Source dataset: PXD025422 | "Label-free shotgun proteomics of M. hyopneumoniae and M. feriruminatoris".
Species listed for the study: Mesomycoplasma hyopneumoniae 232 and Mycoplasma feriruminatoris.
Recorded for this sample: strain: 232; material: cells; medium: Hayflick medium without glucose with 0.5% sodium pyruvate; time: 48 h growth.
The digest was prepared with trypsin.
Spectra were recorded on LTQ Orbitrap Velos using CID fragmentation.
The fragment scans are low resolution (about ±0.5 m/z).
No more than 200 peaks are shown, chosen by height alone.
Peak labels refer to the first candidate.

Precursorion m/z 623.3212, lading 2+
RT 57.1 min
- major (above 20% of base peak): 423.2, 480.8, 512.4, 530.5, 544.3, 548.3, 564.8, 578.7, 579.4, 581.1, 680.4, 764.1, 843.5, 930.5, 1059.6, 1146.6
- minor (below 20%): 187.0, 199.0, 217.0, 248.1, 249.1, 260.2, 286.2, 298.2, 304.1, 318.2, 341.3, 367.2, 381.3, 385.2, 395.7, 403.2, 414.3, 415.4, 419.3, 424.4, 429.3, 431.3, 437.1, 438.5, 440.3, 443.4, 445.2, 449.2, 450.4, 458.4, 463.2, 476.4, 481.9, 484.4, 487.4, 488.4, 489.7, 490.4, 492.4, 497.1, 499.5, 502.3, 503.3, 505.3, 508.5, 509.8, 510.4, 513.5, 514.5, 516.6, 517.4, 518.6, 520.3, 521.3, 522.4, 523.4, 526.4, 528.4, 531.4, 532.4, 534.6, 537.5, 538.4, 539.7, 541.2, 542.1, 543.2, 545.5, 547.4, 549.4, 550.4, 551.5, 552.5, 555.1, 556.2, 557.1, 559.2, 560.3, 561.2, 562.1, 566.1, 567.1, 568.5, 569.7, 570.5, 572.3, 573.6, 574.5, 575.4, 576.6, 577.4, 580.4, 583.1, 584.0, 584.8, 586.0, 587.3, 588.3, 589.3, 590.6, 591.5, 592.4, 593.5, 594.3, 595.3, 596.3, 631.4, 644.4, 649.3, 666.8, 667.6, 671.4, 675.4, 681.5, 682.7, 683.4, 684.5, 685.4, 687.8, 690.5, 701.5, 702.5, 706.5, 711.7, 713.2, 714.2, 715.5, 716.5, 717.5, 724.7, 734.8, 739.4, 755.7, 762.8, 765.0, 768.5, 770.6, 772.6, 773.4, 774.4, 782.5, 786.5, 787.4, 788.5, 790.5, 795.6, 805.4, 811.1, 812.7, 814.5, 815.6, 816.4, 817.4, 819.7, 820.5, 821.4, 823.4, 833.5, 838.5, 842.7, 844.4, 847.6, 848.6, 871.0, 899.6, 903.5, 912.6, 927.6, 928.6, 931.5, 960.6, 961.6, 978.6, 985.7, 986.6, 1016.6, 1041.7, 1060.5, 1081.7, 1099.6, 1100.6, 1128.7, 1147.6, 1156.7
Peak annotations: 260.2: y_2; 298.2: b_3-18; 385.2: b_4-18; 403.2: b_4; 423.2: y_3; 424.4: y_3+i; 522.4: y_4; 530.5: y_9^2; 548.3: b_5-18; 549.4: b_5-18+i; 566.1: b_5; 567.1: b_5+i; 579.4: y_5; 580.4: y_5+i; 649.3: b_6-18; 680.4: y_6; 681.5: y_6+i; 805.4: b_8-18; 823.4: b_8; 843.5: y_7; 844.4: y_7+i; 930.5: y_8; 931.5: y_8+i; 1059.6: y_9; 1060.5: y_9+i; 1099.6: b_10; 1100.6: b_10+i; 1146.6: y_10; 1147.6: y_10+i
Shortlist:
#1 VSESYTGVYLK | almost certain
Mods: none
Chemical formula: C57H88N12O19
Precursor mass error: -0.8 ppm
Bond coverage: 10 of 10
From protein: UvrABC system protein A (uvrA, Q601B4)
Protein positions: 931-941
Precursor neutral mass: 1244.628 Da
Residues whose order the peaks leave open: none